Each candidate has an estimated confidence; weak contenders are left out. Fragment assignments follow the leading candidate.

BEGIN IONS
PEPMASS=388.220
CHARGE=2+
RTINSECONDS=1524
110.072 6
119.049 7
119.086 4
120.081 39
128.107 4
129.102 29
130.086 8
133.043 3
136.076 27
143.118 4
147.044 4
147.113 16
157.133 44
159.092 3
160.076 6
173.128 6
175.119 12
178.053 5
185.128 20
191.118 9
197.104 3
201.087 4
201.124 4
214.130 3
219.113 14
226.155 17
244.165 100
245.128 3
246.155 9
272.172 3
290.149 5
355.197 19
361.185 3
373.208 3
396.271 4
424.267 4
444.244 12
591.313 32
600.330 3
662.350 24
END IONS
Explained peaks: 147.11 is y1, 244.17 is y2, 373.21 is y3, 444.24 is y4, 591.31 is y5, 662.35 is y6, 185.13 is b2, 129.10 is y1-H2O, 130.09 is y1-NH3, 226.16 is y2-H2O, 355.20 is y3-H2O, 157.13 is a2, 191.12 is AF-CO internal, 201.09 is AE internal, 219.11 is AF internal, 290.15 is AFA internal, 120.08 is imm. F
Sequences that fit:
- LAFAEPK - 0.99
Calculated monoisotopic mass: 774.4276 Da; Bonds covered: 6 of 6; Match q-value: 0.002; Precursor neutral mass: 774.425 Da

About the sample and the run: The analysed material came from Nicotiana benthamiana. Recorded for this sample: material: leaf GFP affinity capture eluate; extract: GFP-Trap pull-down, in-gel trypsin digest. Digestion was done with trypsin. Data were collected on Q Exactive.